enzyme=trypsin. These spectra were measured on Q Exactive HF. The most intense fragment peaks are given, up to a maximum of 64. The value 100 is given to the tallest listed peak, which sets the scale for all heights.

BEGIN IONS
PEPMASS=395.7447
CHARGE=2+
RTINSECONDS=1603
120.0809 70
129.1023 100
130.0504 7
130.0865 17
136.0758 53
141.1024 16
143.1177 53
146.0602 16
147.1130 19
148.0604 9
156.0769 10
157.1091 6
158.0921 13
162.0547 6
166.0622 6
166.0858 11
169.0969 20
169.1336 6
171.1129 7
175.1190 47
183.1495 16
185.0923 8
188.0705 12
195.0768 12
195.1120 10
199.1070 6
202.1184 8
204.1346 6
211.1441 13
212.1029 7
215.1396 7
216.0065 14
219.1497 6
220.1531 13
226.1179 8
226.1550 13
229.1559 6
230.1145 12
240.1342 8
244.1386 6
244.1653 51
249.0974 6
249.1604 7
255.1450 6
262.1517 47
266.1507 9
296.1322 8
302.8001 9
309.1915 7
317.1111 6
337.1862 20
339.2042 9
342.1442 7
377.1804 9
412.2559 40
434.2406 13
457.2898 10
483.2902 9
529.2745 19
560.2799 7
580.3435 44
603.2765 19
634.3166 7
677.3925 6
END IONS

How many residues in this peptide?
Residue count: 8.

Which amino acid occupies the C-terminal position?
It is lysine (K).

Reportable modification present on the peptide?
No modifications to list.

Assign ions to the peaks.
ion	m/z
y1 +K	147.1130
y2 +P	244.1653
y4 +AP	412.2559
y5 +A	483.2902
y6 +P	580.3435
y7 +P	677.3925
y7(2+)	339.2042
b2 +LP	211.1441
y1-H2O	129.1023
y1-NH3	130.0865
y2-H2O	226.1550
a2	183.1495
int(PAA)	240.1342
int(PPA)	266.1507
int(PPAA)	337.1862
int(PPAAP)	434.2406

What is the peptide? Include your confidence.
LPPAAPPK, 98%